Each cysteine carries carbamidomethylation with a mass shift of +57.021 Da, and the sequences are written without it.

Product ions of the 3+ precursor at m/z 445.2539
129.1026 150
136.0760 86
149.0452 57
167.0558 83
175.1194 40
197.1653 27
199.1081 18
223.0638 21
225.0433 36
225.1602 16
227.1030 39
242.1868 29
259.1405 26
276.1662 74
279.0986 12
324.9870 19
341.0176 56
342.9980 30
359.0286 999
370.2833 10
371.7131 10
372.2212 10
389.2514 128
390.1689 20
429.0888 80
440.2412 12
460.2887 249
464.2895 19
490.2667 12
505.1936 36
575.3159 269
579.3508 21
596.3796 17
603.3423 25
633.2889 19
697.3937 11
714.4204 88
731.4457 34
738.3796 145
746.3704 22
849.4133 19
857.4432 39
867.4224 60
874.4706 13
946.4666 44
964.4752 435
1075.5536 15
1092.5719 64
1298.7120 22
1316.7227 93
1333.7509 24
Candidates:
#1 KLKPEYDALTR	99%
Calculated mass: 1332.7402 Da | Matched intensity: 51% | Backbone bonds with an ion: 9 of 10 | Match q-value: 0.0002 | Observed mass: 1332.740 Da
Interpreted peaks: 136.0760 imm(Y) | 175.1194 y1 | 199.1081 PE-CO internal | 225.1602 b2-NH3 | 227.1030 PE internal | 242.1868 b2 | 259.1405 y2-NH3 | 276.1662 y2 | 279.0986 YD internal | 370.2833 b3 | 371.7131 b6-NH3(2+) | 372.2212 y3-NH3 | 389.2514 y3 | 390.1689 PEY internal | 460.2887 y4 | 505.1936 PEYD internal | 575.3159 y5 | 579.3508 b5-NH3 | 596.3796 b5 | 738.3796 y6 | 849.4133 y7-H2O | 857.4432 b7-NH3 | 867.4224 y7 | 874.4706 b7 | 946.4666 y8-H2O | 964.4752 y8 | 1075.5536 y9-NH3 | 1092.5719 y9 | 1333.7509 precursor

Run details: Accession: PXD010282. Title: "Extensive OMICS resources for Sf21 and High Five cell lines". The study's record names Spodoptera frugiperda and Trichoplusia ni. Conditions of this sample: strain: High Five; material: cells; extract: tryptic peptides, high pH reversed-phase prefractionated; method: MaxQuant Andromeda peak list, HCD FTMS. The digest was prepared with trypsin. These are deconvoluted peaks, so an ion of higher charge, the precursor included, can appear at its 1+ m/z.